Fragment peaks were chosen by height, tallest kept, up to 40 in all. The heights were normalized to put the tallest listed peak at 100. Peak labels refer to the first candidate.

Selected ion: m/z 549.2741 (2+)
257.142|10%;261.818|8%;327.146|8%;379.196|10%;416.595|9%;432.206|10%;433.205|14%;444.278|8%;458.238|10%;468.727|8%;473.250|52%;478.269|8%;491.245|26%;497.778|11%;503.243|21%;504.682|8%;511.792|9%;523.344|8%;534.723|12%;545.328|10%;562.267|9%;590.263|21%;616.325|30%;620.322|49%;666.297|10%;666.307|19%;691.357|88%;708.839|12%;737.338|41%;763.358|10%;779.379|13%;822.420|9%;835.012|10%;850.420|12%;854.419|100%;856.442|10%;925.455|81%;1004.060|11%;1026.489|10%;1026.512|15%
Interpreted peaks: 432.206 is internal FHF | 473.250 is y4 | 503.243 is internal AFHF | 620.322 is y5 | 691.357 is y6 | 854.419 is y7 | 925.455 is y8 | 1026.512 is y9
Candidate sequences:
  ATAYAFHFLG [0.99]
Modifications: none; Chemical formula: C54H72N12O13; Cleavages seen: 6 of 9; Precursor neutral mass: 1096.534 Da; Order not shown by the fragments: H7-G10

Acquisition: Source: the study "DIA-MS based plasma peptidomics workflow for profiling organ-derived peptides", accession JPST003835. The specimen is from Mus musculus. Recorded for this sample: material: liver; extract: endogenous peptide extract. A protease was not used on the sample before the peptides were measured. MS instrument: timsTOF HT.